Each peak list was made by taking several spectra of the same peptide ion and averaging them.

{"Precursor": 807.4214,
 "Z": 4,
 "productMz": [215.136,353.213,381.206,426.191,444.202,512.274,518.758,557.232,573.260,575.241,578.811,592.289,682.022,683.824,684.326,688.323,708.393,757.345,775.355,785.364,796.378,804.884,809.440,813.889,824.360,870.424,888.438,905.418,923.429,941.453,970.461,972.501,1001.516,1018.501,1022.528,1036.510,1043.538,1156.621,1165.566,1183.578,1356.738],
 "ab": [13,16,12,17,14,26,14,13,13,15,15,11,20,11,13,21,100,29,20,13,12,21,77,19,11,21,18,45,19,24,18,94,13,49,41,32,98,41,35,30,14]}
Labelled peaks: {"512.27": "y4", "708.39": "y6 +PV", "809.44": "y7 +T", "972.50": "y8 +Y", "1043.54": "y9 +A", "1156.62": "y10 +L", "578.81": "y10++", "1356.74": "y12 +SL", "1022.53": "y19++", "682.02": "y19+++", "824.36": "b7", "923.43": "b8 +V", "1036.51": "b9 +L", "518.76": "b9++", "1183.58": "b10 +F", "592.29": "b10++", "684.33": "b12++ +PS", "813.89": "b15++ +SAT", "381.21": "b4-H2O", "905.42": "b8-H2O", "1018.50": "b9-H2O", "1165.57": "b10-H2O", "804.88": "b15-H2O++", "970.46": "b18-H2O++", "215.14": "a2", "444.20": "int PSSAT", "575.24": "int PSSATM"}
Proposed peptide: ELGVQC(+57.02)HVLFPSSATMLSLLAYTPVHIDK
Est. probability: 90%
Mods: carbamidomethylation on C6
Share of listed intensity explained: 79%
Bond coverage: 13 of 28
Order not shown by the fragments: E1-H7, P11-S12, S13-T15, M16-L17, S18-L19, P24-V25, H26-K29

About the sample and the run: Species of origin: Zea mays. The peptide ions were fragmented by CID.